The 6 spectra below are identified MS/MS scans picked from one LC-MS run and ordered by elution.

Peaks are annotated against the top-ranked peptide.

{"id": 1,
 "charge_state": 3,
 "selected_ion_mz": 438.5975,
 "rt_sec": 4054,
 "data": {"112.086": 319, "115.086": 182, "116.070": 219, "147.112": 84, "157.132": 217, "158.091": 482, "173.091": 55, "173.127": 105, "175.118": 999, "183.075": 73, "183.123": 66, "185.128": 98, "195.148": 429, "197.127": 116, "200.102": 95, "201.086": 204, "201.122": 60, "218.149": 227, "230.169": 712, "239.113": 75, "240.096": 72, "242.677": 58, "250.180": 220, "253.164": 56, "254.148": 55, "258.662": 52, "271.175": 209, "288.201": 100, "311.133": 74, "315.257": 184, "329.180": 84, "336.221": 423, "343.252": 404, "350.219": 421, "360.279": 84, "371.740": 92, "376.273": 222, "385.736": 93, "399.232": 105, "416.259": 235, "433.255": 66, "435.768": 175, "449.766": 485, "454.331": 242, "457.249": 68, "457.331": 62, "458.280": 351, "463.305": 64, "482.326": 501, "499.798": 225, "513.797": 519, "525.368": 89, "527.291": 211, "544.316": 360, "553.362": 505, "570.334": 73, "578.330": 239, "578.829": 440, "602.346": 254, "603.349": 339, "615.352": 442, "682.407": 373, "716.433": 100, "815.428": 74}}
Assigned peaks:
m/z 112.086: imm R-NH3
m/z 158.091: y1-NH3
m/z 173.091: int(AE-CO)
m/z 175.118: y1
m/z 183.075: int(AE-H2O)
m/z 200.102: int(AQ)
m/z 201.086: int(AE)
m/z 230.169: cleaved tag
m/z 250.180: b2++
m/z 271.175: y2-NH3
m/z 288.201: y2
m/z 315.257: a1
m/z 343.252: b1
m/z 350.219: b4++
m/z 385.736: b5++
m/z 399.232: y3-NH3
m/z 416.259: y3
m/z 449.766: b6++
m/z 482.326: b2-NH3
m/z 513.797: b7++
m/z 527.291: y4-NH3
m/z 544.316: y4
m/z 553.362: b3-NH3
m/z 570.334: b8++
m/z 615.352: y5
m/z 682.407: b4-NH3
m/z 815.428: y7
Best match: [TMT6plex]-LRAEAQQLR
Match probability: 0.99
Calculated mass: 1312.7778 Da

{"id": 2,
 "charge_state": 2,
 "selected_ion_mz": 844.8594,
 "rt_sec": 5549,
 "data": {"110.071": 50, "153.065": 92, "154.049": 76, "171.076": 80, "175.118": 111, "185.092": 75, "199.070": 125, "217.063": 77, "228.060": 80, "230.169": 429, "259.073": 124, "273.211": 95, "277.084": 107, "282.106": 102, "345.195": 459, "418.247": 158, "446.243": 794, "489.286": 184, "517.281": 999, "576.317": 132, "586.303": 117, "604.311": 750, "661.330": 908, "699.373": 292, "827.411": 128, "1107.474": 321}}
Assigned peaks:
m/z 185.092: int(PS)
m/z 230.169: cleaved tag
m/z 259.073: int(M[Oxidation]E-H2O)
m/z 277.084: int(M[Oxidation]E)
m/z 345.195: b1
m/z 418.247: a2
m/z 446.243: b2
m/z 489.286: a3
m/z 517.281: b3
m/z 576.317: a4
m/z 586.303: b4-H2O
m/z 604.311: b4
m/z 661.330: b5
m/z 827.411: b7-H2O
m/z 1107.474: b9
Best match: [TMT6plex]-DTASGPSM[Oxidation]DSM[Oxidation]ELS
Match probability: 0.90
Calculated mass: 1687.7120 Da; From protein: Cullin-associated NEDD8-dissociated protein 2 (Cand2, Q9R0L4)

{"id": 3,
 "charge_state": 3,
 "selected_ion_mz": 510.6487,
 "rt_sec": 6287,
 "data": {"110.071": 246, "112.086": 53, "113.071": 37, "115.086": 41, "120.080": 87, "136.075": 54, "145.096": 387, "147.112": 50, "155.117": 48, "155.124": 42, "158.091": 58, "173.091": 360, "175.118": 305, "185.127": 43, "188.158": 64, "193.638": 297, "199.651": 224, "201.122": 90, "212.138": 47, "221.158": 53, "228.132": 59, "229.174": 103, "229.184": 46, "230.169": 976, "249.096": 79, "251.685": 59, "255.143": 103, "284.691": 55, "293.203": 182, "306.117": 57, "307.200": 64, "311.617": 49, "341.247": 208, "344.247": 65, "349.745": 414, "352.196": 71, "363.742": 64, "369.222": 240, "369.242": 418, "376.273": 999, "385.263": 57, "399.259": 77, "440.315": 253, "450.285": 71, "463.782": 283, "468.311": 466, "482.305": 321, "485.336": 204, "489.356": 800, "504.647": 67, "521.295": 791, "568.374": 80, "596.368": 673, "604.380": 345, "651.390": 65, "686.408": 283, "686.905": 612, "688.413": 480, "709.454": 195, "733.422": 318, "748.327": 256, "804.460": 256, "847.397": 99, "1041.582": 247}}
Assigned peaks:
m/z 112.086: imm R-NH3
m/z 185.127: int(LA)
m/z 193.638: b1++
m/z 228.132: int(VQ)
m/z 230.169: cleaved tag
m/z 307.200: b3++
m/z 363.742: b4++
m/z 376.273: y1
m/z 399.259: b5++
m/z 463.782: b6++
m/z 468.311: b2-NH3
m/z 485.336: b2
m/z 489.356: y2
m/z 504.647: parent-H2O+++
m/z 521.295: b7++
m/z 596.368: b3-NH3
m/z 604.380: y3
m/z 709.454: b4-NH3
m/z 733.422: y4
m/z 804.460: y5
m/z 1041.582: b7
Best match: [TMT6plex]-RVQLAEDLK[TMT6plex]
Match probability: 0.99
Calculated mass: 1528.9343 Da

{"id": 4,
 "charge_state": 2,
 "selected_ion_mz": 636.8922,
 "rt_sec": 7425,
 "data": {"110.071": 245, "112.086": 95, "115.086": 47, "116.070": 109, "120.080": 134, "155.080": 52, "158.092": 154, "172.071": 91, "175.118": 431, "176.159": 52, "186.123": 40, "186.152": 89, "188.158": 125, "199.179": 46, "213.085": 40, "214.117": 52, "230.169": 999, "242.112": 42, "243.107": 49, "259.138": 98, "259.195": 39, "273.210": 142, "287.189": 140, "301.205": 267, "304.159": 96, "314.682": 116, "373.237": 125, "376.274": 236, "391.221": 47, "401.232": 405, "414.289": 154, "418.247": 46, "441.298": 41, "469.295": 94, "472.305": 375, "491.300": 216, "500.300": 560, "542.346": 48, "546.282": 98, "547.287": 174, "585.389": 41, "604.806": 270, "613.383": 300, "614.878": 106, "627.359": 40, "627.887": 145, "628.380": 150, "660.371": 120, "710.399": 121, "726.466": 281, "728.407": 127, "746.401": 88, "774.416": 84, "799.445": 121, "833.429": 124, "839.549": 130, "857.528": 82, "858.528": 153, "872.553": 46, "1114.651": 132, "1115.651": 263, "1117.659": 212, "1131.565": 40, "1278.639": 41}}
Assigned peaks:
m/z 112.086: imm R-NH3
m/z 158.092: y1-NH3
m/z 175.118: y1
m/z 230.169: cleaved tag
m/z 259.138: y2-NH3
m/z 259.195: a1
m/z 287.189: b1
m/z 373.237: a2
m/z 401.232: b2
m/z 472.305: a3
m/z 500.300: b3
m/z 585.389: a4
m/z 613.383: b4
m/z 627.887: parent-H2O++
m/z 628.380: parent-NH3++
m/z 726.466: b5
m/z 839.549: b6
m/z 872.553: y8
Best match: [TMT6plex]-GNVILIGTTR
Match probability: 0.99
Calculated mass: 1271.7764 Da

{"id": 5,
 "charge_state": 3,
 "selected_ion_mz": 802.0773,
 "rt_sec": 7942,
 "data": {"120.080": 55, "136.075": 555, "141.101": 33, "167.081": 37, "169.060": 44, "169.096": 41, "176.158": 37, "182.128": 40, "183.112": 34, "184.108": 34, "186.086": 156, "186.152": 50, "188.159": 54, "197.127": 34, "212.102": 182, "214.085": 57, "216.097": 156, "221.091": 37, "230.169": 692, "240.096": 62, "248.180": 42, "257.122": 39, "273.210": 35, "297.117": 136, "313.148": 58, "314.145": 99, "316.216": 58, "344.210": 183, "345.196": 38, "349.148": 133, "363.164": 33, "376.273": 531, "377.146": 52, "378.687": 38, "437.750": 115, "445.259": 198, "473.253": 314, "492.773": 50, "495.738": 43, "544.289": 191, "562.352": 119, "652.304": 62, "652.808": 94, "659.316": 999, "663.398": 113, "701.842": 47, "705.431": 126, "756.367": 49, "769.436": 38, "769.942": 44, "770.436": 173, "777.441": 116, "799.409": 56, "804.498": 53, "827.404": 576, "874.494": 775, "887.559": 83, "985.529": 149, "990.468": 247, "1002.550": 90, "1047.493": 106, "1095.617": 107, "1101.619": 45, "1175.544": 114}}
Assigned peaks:
m/z 136.075: imm Y
m/z 141.101: int(PA-CO)
m/z 169.096: int(PA)
m/z 184.108: int(PN-CO)
m/z 186.086: int(GQ)
m/z 212.102: int(PN)
m/z 216.097: int(NT)
m/z 221.091: int(YG)
m/z 230.169: cleaved tag
m/z 257.122: int(QQ)
m/z 313.148: int(PNT)
m/z 314.145: int(GQQ)
m/z 316.216: a1
m/z 344.210: b1
m/z 349.148: int(YGQ)
m/z 376.273: y1
m/z 437.750: y5++
m/z 445.259: a2
m/z 473.253: b2
m/z 492.773: y6-H2O++
m/z 544.289: b3
m/z 562.352: y2
m/z 659.316: b4
m/z 663.398: y3
m/z 756.367: b5
m/z 777.441: y4
m/z 799.409: a6
m/z 827.404: b6
m/z 874.494: y5
m/z 985.529: y6-NH3
m/z 990.468: b7
m/z 1002.550: y6
m/z 1047.493: b8
m/z 1101.619: y7
m/z 1175.544: b9
Best match: [TMT6plex]-NEADPAYGQQVQPNTWK[TMT6plex]
Match probability: 0.99
Calculated mass: 2403.2225 Da; From protein: Lipoma-preferred partner homolog (Lpp, Q5XI07)

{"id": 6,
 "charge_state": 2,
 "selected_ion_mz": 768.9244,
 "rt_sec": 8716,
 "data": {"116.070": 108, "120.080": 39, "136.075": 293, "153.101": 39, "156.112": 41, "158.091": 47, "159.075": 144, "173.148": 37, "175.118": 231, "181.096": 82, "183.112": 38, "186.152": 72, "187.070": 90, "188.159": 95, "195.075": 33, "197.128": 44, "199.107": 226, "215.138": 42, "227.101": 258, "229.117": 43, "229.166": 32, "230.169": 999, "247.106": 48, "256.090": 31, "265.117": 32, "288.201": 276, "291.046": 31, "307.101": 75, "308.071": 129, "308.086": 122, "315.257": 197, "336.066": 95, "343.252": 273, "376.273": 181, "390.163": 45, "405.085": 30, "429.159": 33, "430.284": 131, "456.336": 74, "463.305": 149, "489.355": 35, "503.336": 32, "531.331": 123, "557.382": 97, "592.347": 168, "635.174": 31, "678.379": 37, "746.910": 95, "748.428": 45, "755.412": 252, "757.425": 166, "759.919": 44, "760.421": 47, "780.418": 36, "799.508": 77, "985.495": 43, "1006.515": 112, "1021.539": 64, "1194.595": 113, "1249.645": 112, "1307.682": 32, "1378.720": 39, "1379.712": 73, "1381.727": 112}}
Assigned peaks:
m/z 136.075: imm Y
m/z 158.091: y1-NH3
m/z 175.118: y1
m/z 230.169: cleaved tag
m/z 288.201: y2
m/z 315.257: a1
m/z 343.252: b1
m/z 390.163: int(PEY)
m/z 430.284: b2
m/z 503.336: a3
m/z 531.331: b3
m/z 757.425: b5
m/z 759.919: parent-H2O++
m/z 760.421: parent-H2O++ 13C
m/z 780.418: y6
m/z 1006.515: y8
m/z 1021.539: b7
m/z 1194.595: y10
m/z 1249.645: b9
Best match: [TMT6plex]-LSTPEYTVELR
Match probability: 0.99
Calculated mass: 1535.8398 Da; From protein: Rho GTPase-activating protein 27 (Arhgap27, Q6TLK4)

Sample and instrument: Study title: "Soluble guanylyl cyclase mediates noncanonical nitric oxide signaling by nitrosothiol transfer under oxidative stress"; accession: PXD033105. Species in the dataset: Mus musculus and Rattus norvegicus. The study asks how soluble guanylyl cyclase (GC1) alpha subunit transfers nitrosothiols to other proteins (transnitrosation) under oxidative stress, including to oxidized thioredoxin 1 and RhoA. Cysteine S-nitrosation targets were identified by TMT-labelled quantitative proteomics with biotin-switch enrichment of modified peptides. Digestion was done with trypsin. Spectrometer: Q Exactive HF.